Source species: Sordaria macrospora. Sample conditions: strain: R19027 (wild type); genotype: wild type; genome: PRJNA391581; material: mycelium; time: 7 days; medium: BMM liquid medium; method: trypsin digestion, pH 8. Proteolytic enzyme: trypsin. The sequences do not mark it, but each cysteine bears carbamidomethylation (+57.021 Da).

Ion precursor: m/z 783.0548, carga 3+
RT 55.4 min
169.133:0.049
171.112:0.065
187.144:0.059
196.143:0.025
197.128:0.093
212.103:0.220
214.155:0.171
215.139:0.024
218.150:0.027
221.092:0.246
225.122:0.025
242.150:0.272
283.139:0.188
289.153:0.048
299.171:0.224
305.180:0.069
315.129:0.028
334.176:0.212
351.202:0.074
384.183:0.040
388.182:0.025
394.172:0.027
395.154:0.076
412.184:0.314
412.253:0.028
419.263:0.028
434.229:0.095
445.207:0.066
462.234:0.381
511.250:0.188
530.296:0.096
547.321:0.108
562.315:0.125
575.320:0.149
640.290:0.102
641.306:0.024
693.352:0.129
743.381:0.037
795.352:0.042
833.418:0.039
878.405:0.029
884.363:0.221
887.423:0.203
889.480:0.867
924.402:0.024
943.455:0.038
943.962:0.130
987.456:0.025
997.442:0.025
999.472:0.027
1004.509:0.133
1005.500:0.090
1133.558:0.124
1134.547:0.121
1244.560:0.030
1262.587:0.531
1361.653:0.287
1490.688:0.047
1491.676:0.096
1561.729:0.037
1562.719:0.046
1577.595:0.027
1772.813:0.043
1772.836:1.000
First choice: YGIQIPNAEVEEDPVMKESAK (prob. 99%)
Formula: C102H163N25O36S | Calculated mass: 2346.1413 Da | Precursor error: +0.5 ppm | Share of listed intensity explained: 80% | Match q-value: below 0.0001 | Protein: GS1 protein (SMACR_03751, A0A8S8ZME0) | Protein positions: 338-358 | Precursor neutral mass: 2346.143 Da
Peak assignments:
218.150 → y2
305.180 → y3
434.229 → y4
562.315 → y5
693.352 → y6
889.480 → y8
1004.509 → y9
1133.558 → y10
1262.587 → y11
1361.653 → y12
1490.688 → y13
1561.729 → y14
1772.836 → y16
943.455 → y17^2
221.092 → b2
334.176 → b3
462.234 → b4
575.320 → b5
1244.560 → y11-H2O
878.405 → y16-NH3^2
445.207 → b4-NH3
547.321 → a5
169.133 → int PV-CO
171.112 → int GI
197.128 → int PV
212.103 → int PN
214.155 → int IQ-CO
242.150 → int IQ
283.139 → int PNA
299.171 → int GIQ
315.129 → int NAE
412.184 → int PNAE
412.253 → int GIQI
511.250 → int PNAEV
640.290 → int PNAEVE
1562.719 → y14 isotope